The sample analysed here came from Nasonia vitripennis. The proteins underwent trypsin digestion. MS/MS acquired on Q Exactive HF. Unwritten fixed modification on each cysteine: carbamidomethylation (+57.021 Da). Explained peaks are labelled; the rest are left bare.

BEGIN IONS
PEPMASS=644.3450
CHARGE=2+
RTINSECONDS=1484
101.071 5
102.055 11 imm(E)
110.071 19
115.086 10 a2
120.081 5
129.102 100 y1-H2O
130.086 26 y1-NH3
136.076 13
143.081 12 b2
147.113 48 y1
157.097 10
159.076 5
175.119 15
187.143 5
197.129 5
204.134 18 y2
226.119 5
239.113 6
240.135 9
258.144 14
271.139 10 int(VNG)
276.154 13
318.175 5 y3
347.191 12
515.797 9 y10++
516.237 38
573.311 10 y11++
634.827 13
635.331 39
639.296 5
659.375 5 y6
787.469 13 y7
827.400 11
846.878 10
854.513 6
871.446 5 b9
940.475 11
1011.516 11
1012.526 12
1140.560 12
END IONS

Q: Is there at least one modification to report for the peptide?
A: No, none.

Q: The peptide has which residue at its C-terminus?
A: K (lysine).

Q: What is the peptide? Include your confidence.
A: AADSGVKLEVNGK
Probability correct: 0.90
Probable co-eluting peptide: QNERDALLAEK, charge 2, m/z 643.84; its peaks: y2 276.154, y3 347.191, b7 827.400, b9 1011.516, b10 1140.560